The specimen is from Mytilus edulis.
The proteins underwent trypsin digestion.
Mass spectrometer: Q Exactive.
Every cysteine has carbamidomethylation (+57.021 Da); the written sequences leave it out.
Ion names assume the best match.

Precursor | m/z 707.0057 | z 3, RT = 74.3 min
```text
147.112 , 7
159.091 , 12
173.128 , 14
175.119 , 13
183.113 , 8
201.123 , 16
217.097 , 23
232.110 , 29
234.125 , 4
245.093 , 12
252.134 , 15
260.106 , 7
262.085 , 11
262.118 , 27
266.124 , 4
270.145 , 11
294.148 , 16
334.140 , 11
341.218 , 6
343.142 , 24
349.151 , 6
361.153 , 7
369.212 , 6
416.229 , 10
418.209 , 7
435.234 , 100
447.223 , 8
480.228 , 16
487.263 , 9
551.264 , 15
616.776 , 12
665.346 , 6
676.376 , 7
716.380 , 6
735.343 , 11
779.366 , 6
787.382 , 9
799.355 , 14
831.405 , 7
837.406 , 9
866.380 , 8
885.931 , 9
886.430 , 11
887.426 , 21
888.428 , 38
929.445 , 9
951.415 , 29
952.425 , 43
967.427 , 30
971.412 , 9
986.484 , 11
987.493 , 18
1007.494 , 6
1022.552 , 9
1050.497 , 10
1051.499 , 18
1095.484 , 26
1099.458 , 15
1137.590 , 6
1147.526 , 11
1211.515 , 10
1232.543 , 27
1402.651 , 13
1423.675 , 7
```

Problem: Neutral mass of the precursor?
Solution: Computed: 2117.995 Da. Method: (m/z − 1.00728) × 3.

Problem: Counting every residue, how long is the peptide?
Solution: A total of 19 residues.

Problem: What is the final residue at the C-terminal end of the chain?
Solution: R, arginine.

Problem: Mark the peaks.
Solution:
175.119 → y1 +R
435.234 → y3 +PY
735.343 → y6 +NAD
866.380 → y7 +M
967.427 → y8 +T
1095.484 → y9 +Q
1232.543 → y10 +H
616.776 → y10^2
1402.651 → y12 +GI
837.406 → y15^2 +TGL
885.931 → y16^2 +P
929.445 → y17^2 +S
262.118 → b2 +FN
349.151 → b3 +S
418.209 → y3-NH3
245.093 → b2-NH3
1007.494 → b10-NH3
234.125 → a2
341.218 → internal GLGI
369.212 → internal PTGL
886.430 → y16^2+i

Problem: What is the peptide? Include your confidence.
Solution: FNSPTGLGIHQTMNADPYR [99%]
Apparently also in the isolation window: VTCVGDDIAWM[+15.9949]K, charge 2, m/z 705.82; its peaks: y1 147.112, b2 201.123, y2 294.148, b3 361.153, y3 480.228, y4 551.264, y8 951.415, y9 1050.497